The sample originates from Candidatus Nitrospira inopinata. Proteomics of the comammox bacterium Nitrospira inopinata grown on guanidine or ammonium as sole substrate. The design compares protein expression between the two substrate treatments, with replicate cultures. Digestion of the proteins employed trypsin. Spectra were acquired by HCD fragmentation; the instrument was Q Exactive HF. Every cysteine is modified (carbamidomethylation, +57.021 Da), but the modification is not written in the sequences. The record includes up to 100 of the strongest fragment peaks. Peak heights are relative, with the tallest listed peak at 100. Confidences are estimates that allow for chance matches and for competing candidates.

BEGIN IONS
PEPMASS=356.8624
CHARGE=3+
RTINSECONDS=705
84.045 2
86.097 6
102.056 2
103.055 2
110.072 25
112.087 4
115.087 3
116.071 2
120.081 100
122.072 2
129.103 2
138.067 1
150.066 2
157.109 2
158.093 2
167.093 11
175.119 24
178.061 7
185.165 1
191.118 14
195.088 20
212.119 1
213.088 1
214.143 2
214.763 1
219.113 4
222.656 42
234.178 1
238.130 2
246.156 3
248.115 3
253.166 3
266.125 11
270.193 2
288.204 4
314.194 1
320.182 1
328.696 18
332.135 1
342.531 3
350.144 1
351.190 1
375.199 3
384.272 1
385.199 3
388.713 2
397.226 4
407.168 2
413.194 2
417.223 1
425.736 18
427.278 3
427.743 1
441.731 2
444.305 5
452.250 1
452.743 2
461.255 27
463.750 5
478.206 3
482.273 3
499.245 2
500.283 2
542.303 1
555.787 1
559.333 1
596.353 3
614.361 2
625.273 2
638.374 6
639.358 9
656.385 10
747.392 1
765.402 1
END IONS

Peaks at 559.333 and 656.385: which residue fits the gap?
Difference 97.052, in line with proline (P) (residue mass 97.053).

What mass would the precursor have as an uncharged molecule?
1067.565 Da [(m/z − 1.00728) × 3].

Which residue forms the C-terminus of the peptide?
Arginine, symbol R.

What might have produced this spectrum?
FAGHPDLRR
Confidence in the match: 99%

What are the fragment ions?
{"y1": 175.119, "y3": 444.305, "y3++": 222.656, "y4": 559.333, "y5": 656.385, "y5++": 328.696, "y6++": 397.226, "y7++": 425.736, "y8++": 461.255, "b2": 219.113, "b4": 413.194, "b6": 625.273, "y1-H2O": 157.109, "y1-NH3": 158.093, "y2-NH3": 314.194, "y3-NH3": 427.278, "y3-NH3++": 214.143, "y4-NH3": 542.303, "y5-H2O": 638.374, "y5-NH3": 639.358, "y5-NH3++": 320.182, "y6-NH3++": 388.713, "y7-NH3++": 417.223, "y8-H2O++": 452.250, "y8-NH3++": 452.743, "a2": 191.118, "a4": 385.199, "precursor-NH3+++": 351.190, "int GH-CO": 167.093, "int GH": 195.088, "int PD": 213.088, "int AGH": 266.125, "int LR": 270.193, "int HPD": 350.144, "int GHPD": 407.168, "int PDLR": 482.273, "imm. L/I": 86.097, "imm. H": 110.072, "imm. R-NH3": 112.087, "imm. F": 120.081}

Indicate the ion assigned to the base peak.
The ion observed at m/z 120.081 is imm. F. It represents the immonium ion of phenylalanine.

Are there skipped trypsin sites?
The count is 1, after R8.

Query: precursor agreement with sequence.
Calculation gives m/z 356.8614, hence an error of +2.7 ppm.

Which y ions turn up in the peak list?
y1, y3, y4, y5, y6, y7 and y8.